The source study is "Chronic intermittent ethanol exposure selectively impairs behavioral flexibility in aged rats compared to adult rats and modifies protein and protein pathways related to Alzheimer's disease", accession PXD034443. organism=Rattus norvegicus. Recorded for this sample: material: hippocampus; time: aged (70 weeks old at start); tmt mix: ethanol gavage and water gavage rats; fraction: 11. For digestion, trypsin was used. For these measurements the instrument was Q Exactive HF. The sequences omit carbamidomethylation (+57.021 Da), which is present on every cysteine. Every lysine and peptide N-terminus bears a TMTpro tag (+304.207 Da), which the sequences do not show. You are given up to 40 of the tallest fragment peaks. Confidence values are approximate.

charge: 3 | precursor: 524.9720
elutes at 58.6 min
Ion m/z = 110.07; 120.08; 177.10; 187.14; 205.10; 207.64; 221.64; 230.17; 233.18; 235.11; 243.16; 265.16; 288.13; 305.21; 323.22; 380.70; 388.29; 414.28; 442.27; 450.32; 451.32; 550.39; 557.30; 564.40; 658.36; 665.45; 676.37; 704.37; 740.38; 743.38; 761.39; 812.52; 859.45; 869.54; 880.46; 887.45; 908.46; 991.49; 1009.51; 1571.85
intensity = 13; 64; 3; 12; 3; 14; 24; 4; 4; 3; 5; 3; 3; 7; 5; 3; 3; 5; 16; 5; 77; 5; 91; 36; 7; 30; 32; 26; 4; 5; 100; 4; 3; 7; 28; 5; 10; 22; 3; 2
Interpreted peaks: 110.07 immonium H, 120.08 immonium F, 177.10 int FG-CO, 205.10 int FG, 221.64 b1 2+, 305.21 intact tag, 414.28 a1, 442.27 b1, 451.32 y1, 557.30 b2, 564.40 y2, 665.45 y3, 676.37 a3, 704.37 b3, 743.38 b4-H2O, 761.39 b4, 812.52 y4, 869.54 y5, 880.46 a5, 908.46 b5, 991.49 b6-H2O, 1009.51 b6
Suggested sequence: HDFGFTIK
Reliability: very strong, 99%
Chemical formula: C62[13C]14H115N13[15N]4O18 | Theoretical neutral mass: 1571.8957 Da | Explained intensity: 87% | Cleavages seen: 7 of 7 | Observed mass: 1571.894 Da | Residues the ladder does not order: none